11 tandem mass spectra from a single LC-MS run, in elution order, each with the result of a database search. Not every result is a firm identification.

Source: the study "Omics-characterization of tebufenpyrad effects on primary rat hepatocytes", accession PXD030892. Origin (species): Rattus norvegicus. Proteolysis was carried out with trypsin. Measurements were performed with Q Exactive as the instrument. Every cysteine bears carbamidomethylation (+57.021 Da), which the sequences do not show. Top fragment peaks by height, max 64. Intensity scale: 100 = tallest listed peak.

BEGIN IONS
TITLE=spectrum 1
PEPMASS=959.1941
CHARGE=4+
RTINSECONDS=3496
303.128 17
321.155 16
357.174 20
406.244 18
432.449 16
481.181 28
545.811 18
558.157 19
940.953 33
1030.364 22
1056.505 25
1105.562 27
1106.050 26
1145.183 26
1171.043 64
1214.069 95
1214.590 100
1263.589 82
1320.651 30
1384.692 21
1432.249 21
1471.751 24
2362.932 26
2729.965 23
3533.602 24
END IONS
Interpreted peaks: 940.953: y15++, 1171.043: y19++, 1214.590: y20++, 1320.651: y22++, 1384.692: y23++, 303.128: b3
Likeliest peptide: QSSVSCDQSSQIVSMTLN(+0.98)PVKKEDEGWYWCGVK [about even, 45%]; alternatively QSSVSCDQSSQIVSMTLNPVKKEDEGWYWCGVK at M+1 [less likely, 5%]
Deamidation and a 13C precursor both add about 1 Da.

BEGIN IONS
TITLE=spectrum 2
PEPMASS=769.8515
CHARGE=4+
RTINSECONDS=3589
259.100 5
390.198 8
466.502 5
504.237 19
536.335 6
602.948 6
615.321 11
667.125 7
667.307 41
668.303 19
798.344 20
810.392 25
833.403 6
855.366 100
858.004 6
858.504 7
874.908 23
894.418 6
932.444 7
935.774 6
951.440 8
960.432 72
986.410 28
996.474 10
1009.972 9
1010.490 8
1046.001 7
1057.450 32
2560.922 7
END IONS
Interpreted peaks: 390.198: y3, 504.237: y4, 667.307: y5, 798.344: y6, 855.366: y7, 986.410: y8, 1057.450: y9, 615.321: b6, 810.392: b14++, 874.908: b15++, 960.432: b18++, 1009.972: b19++, 894.418: b16-H2O++, 951.440: b18-H2O++
Likeliest peptide: DGSQKVTYLVHDFEEGGGVAMGMYNQDK at M+1 [highly likely, 90%]
Mods: none
Residues whose order the peaks leave open: D1-V6, T7-E14, Q26-K28

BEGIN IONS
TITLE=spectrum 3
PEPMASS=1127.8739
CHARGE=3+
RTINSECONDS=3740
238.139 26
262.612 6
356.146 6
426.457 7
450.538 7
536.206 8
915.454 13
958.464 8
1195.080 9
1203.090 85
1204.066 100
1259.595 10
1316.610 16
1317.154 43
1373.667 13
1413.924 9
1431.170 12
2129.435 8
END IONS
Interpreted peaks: 915.454: y15++, 1203.090: y20++, 1259.595: y21++, 1373.667: y23++, 1431.170: y24++, 958.464: b9-H2O
Likeliest peptide: VGFSEDIN(+0.98)LPESFDAREQWSNCPTIAQIR at M+1 [about even, 45%]; alternatively VGFSEDINLPESFDAREQWSNCPTIAQIR at M+2 [less likely, 15%]
Deamidation and a 13C precursor both add about 1 Da.

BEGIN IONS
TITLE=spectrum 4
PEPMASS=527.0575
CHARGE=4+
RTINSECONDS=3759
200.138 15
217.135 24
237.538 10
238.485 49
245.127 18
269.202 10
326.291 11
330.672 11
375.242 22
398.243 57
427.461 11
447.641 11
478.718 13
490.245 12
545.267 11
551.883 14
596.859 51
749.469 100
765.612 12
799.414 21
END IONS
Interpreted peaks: 749.469: y7, 375.242: y7++, 596.859: y11++, 398.243: y11+++, 799.414: b8, 200.138: internal AK
Likeliest peptide: SGVHTFLGIPFAKPPIGPLR at M+1 [about even, 60%]

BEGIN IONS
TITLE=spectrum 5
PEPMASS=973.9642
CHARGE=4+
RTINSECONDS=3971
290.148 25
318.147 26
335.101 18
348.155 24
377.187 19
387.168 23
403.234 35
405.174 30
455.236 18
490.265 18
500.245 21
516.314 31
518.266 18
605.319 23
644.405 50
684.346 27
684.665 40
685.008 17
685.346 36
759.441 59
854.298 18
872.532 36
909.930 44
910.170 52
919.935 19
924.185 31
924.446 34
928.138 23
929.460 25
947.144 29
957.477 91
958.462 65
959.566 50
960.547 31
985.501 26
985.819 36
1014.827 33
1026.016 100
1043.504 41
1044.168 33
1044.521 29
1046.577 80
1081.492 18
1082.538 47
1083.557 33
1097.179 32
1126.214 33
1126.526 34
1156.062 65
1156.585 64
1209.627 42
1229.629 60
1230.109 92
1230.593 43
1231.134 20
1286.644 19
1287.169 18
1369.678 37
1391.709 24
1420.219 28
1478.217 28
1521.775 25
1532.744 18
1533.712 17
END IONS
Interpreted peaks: 403.234: y4, 516.314: y5, 644.405: y6, 759.441: y7, 872.532: y8, 959.566: y9, 1046.577: y10, 1209.627: y11, 605.319: y11++, 1369.678: y12, 685.346: y12++, 1532.744: y13, 957.477: y17++, 1026.016: y18++, 684.346: y18+++, 1082.538: y19++, 1156.062: y20++, 1229.629: y21++, 1391.709: y24++, 928.138: y24+++, 1420.219: y25++, 947.144: y25+++, 985.501: y26+++, 1043.504: y28+++, 518.266: b5, 1126.526: b30+++, 500.245: b5-H2O, 490.265: a5, 318.147: internal GPY, 335.101: internal SCS, 348.155: internal PYS
Likeliest peptide: SLGPYSCSSN(+0.98)GPNLFFIHGPNLYCYSSIDKLNAAK [more likely than not, 70%]; alternatively SLGPYSCSSNGPNLFFIHGPNLYCYSSIDKLNAAK at M+1 [less likely, 5%]
Deamidation and a 13C precursor both add about 1 Da.

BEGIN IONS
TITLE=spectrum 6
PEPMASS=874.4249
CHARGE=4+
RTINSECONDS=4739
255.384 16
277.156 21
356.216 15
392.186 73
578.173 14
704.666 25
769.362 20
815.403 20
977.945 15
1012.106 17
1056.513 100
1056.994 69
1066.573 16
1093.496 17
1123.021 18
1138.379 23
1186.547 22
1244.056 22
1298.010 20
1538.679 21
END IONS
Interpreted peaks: 815.403: y7, 769.362: y13++, 1056.513: y18++, 704.666: y18+++, 1186.547: y20++, 392.186: b3, 277.156: internal YI
Likeliest peptide: LDYIDLYIIEMPMAFKPGEEFYPKDENGR at M+1 [about even, 60%]

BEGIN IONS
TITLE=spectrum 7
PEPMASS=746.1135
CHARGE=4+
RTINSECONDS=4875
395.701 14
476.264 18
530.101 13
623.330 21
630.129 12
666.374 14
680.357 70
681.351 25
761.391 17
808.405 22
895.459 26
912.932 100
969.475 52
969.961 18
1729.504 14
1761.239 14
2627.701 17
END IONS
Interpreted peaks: 476.264: y4, 623.330: y5, 680.357: y6, 808.405: y7, 895.459: y8, 761.391: b12++, 912.932: b15++, 969.475: b16++
Likeliest peptide: TEFRYPSYVQHIMGDIFSQGFGPFR at M+2 [highly likely, 90%]
Mods: none
Taxon: Rattus norvegicus
Residues whose order the peaks leave open: T1-I12, M13-D15, G22-R25

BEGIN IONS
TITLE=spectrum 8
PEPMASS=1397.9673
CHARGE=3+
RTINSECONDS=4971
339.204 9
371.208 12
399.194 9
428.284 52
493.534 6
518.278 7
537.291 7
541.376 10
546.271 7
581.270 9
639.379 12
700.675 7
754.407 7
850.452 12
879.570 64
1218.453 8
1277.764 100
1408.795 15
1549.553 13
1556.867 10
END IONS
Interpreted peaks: 428.284: y4, 541.376: y5, 879.570: y8, 1277.764: y12, 639.379: y12++, 1408.795: y13, 1218.453: b9, 339.204: internal PLQ
Likeliest peptide: NSKFEECCYETTPMGIFMCSYFMPTAEPLQLPAIK at M+1 [about even, 60%]

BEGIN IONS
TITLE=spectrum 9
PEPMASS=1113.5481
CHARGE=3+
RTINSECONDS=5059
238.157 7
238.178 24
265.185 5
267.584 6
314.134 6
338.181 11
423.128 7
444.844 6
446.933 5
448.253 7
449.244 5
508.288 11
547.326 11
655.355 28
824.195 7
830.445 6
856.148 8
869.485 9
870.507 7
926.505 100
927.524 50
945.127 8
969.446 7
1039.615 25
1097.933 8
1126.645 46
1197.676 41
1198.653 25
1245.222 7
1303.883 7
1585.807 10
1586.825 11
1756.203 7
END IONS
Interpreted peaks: 338.181: y2, 508.288: y4, 655.355: y5, 869.485: y7, 926.505: y8, 1126.645: y10, 1197.676: y11, 1585.807: y14, 448.253: b4, 547.326: b5, 969.446: b8
Likeliest peptide: GKYVVCFDPLDGSSNIDCLASIGTIFGIYR at M+1 [highly likely, 90%]
Mods: only the fixed ones
Taxon: Rattus norvegicus
Residues whose order the peaks leave open: G1-V4, C6-D8, P9-I16, D17-L19, S21-I22, T24-I25, G27-I28, Y29-R30

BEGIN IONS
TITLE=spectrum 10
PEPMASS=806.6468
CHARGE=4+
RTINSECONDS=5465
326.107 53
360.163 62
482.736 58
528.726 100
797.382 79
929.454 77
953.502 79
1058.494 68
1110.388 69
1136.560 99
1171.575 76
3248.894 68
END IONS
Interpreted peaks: 929.454: y8, 1058.494: y9, 1171.575: y10, 528.726: b9++
Likeliest peptide: VHRQEDM(+15.99)GSLFYLMLDVLETGCHVLSR at M+2 [about even, 50%]; alternatively VHRQEDMGSLFYLM(+15.99)LDVLETGCHVLSR at M+2 [less likely, 10%]
These differ only in where the modification sits.

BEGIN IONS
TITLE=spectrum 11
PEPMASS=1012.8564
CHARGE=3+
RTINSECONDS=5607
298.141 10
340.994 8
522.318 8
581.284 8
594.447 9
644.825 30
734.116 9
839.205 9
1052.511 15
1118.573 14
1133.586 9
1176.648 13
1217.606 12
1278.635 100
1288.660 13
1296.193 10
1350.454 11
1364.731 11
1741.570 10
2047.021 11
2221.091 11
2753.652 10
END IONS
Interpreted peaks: 1052.511: y9, 1278.635: y11, 2047.021: y19, 1217.606: b10, 1288.660: b11, 644.825: b11++, 298.141: b3-H2O
Likeliest peptide: DSLLQEFREVALSVGIPENSIVFMADR at M+1 [about even, 60%]